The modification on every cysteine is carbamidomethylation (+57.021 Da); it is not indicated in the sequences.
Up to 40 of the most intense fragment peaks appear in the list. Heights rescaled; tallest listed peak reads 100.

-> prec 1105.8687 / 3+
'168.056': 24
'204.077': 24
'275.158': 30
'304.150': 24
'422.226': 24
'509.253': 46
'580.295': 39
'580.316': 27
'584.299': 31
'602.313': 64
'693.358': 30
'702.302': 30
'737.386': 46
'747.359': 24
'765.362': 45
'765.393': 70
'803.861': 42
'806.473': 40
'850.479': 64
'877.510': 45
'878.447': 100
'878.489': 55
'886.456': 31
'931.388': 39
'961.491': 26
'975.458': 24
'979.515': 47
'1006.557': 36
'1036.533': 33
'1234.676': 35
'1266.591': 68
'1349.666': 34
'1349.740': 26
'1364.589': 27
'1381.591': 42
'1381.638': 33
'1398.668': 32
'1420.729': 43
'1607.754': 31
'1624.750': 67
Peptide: RVSSATYITGDDDKDLASADDIEALIASFGAK [highly likely]
Elemental formula: C142H227N37O54
Intensity explained: 49%
Backbone bonds with an ion: 13 of 31
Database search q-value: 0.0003
Neutral mass: 3314.584 Da
Peak assignments: y6 at 580.316 | b7 at 765.393 | b15-H2O++ at 803.861 | y8 at 806.473 | a8 at 850.479 | y9 at 877.510 | b8 at 878.489 | b9-H2O at 961.491 | b19-NH3++ at 975.458 | b9 at 979.515 | y10 at 1006.557 | b10 at 1036.533 | y12 at 1234.676 | b12 at 1266.591 | b13-NH3 at 1364.589 | b13 at 1381.638 | y14 at 1420.729 | b15 at 1624.750

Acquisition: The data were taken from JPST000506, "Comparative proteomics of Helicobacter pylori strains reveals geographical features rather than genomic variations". Conditions of this sample: organism: Helicobacter pylori. The sample was digested using trypsin.